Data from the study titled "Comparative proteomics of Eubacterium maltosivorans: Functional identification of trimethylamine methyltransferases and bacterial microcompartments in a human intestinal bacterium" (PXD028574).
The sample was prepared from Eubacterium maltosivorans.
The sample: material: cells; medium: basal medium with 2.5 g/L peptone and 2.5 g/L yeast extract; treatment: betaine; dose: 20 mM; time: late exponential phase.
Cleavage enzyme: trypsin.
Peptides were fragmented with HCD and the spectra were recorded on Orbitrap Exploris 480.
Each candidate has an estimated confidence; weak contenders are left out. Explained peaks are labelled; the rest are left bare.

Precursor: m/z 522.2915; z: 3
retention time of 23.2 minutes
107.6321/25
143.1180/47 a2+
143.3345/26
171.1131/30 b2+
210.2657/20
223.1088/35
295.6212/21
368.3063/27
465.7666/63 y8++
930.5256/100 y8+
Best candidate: VASYTLPDLTKTQK
How sure: 60%
Other contenders: nothing close
Observed mass: 1563.853 Da